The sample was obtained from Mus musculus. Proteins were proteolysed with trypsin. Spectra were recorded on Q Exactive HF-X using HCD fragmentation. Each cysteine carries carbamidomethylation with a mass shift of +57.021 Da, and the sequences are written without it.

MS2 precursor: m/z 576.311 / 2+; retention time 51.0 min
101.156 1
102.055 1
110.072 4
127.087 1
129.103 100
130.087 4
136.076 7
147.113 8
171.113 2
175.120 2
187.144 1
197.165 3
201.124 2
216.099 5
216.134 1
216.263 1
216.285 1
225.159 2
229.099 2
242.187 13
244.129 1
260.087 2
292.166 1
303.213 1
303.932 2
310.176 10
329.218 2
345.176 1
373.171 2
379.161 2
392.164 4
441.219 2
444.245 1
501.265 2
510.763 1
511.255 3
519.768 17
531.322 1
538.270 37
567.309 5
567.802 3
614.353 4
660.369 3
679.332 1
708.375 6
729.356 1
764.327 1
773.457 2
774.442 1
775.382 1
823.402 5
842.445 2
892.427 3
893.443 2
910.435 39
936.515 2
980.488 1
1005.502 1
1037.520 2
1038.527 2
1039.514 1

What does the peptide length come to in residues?
A total of 10 residues.

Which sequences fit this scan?
LKSDGIPMYK
Match probability: 0.99
Runners-up: nothing close

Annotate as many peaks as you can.
y1-H2O+ 129.103, y8+ 910.435, y4+ 538.270, y9++ 519.768, b2+ 242.187, y2+ 310.176, y1+ 147.113, immonium Y 136.076, y6+ 708.375, y7+ 823.402, p-H2O++ 567.309, y1-NH3+ 130.087, b6+ 614.353, PMY internal 392.164, p-NH3++ 567.802, y9-NH3++ 511.255, y8-H2O+ 892.427, y9+ 1038.527, PM internal 229.099, b3+ 329.218, b2-NH3+ 225.159, b8+ 842.445, SDGI internal 373.171, GI internal 171.113, b5+ 501.265, y3+ 441.219, SDG internal 260.087, y9-H2O++ 510.763, y2-H2O+ 292.166, b4+ 444.245, KS internal 216.134, b9+ 1005.502

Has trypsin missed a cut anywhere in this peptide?
Yes, 1: after K2.

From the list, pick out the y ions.
y1, y2, y3, y4, y6, y7, y8 and y9.